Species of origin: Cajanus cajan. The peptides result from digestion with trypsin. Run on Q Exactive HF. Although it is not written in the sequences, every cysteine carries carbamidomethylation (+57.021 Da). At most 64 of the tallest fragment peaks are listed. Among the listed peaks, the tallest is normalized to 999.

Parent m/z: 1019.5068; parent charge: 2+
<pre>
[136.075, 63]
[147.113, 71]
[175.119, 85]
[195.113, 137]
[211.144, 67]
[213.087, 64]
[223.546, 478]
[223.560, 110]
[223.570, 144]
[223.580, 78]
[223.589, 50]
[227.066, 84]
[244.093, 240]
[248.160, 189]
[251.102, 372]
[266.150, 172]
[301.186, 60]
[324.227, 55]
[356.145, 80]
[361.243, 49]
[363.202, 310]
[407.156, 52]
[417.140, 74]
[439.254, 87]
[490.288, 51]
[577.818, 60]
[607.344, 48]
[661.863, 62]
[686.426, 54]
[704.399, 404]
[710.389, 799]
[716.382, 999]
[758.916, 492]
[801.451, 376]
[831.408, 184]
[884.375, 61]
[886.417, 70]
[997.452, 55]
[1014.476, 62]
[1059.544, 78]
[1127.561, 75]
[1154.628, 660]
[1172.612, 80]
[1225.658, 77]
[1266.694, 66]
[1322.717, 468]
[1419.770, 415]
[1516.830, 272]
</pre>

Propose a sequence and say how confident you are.
DYQDPPPAPLIDPEELTK - good, 95%

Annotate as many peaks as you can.
136.075,imm Y
147.113,y1
195.113,int PP
211.144,int PL
213.087,int DP
244.093,int QD
248.160,y2
251.102,a2
266.150,int PPA
324.227,int PLI
356.145,int PEE
361.243,y3
363.202,int PPPA
407.156,b3
439.254,int PLID
490.288,y4
577.818,y10²⁺
607.344,int PAPLID
661.863,y12²⁺
710.389,y13²⁺
716.382,y6
758.916,y14²⁺
831.408,y7
884.375,b8
1154.628,y10
1225.658,y11
1322.717,y12
1419.770,y13
1516.830,y14

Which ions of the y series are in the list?
y1, y2, y3, y4, y6, y7, y10, y11, y12, y13 and y14.